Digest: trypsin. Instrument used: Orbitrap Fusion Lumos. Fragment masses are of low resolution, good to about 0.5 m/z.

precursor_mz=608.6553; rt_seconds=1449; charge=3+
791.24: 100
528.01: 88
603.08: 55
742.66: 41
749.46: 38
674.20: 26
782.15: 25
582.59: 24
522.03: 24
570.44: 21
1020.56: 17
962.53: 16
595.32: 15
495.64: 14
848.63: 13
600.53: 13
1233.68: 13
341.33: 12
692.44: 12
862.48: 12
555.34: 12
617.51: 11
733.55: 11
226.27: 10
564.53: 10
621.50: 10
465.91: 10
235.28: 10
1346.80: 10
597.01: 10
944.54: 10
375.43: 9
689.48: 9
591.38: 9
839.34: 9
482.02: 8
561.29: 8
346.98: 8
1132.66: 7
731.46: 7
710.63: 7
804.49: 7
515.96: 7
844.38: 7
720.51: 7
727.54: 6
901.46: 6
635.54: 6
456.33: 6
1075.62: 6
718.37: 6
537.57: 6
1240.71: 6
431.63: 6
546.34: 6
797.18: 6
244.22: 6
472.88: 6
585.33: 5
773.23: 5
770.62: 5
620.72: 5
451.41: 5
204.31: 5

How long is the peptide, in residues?
Residue count: 17.

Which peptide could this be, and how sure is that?
DKPHINVGTIGHVDHGK
ID confidence: 99%

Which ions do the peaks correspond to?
[(204.31, "y2"), (244.22, "b2"), (375.43, "y7^2+"), (456.33, "y4"), (472.88, "b9-18^2+"), (482.02, "b9^2+"), (495.64, "y14^3+ or b14^3+"), (528.01, "y15^3+"), (555.34, "y5"), (570.44, "y16^3+"), (591.38, "b5"), (603.08, "p-18^3+"), (617.51, "y12^2+"), (635.54, "b12^2+"), (674.20, "y13^2+"), (692.44, "y6"), (731.46, "y7-18"), (733.55, "b14-18^2+ or y14-18^2+"), (742.66, "y14^2+ or b14^2+"), (749.46, "y7"), (782.15, "y15-18^2+"), (791.24, "y15^2+"), (804.49, "b7"), (839.34, "b16^2+"), (862.48, "y8"), (944.54, "b9-18"), (962.53, "b9"), (1020.56, "y10"), (1075.62, "b10"), (1132.66, "b11"), (1233.68, "y12"), (1346.80, "y13")]